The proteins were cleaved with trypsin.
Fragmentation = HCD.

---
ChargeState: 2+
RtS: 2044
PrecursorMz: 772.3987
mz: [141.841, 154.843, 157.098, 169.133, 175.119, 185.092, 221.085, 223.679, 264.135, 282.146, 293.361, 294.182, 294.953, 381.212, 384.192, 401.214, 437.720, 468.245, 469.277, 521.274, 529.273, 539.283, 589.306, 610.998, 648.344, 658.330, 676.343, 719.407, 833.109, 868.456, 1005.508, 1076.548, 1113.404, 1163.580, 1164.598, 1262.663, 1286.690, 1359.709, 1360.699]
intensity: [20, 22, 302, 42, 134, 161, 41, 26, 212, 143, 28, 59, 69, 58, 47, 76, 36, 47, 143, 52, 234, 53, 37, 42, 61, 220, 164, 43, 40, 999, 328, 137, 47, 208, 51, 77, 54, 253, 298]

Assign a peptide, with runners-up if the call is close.
#1 SPPVSAHPLEQPER (confidence 99%)

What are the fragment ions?
* 157.098 = a_2
* 175.119 = y_1
* 185.092 = b_2
* 264.135 = b_3-18
* 282.146 = b_3
* 294.182 = PPV internal
* 381.212 = b_4
* 384.192 = y_3-17
* 401.214 = y_3
* 468.245 = b_5
* 521.274 = b_6-18
* 529.273 = y_4
* 539.283 = b_6
* 589.306 = PPVSAH internal
* 648.344 = a_7
* 658.330 = b_7-18
* 676.343 = b_7
* 868.456 = y_7
* 1005.508 = y_8
* 1076.548 = y_9
* 1163.580 = y_10
* 1359.709 = y_12

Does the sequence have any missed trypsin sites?
No.

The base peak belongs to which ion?
For m/z 868.456, the assignment is y_7: the last 7 residues (PLEQPER), charge 1+.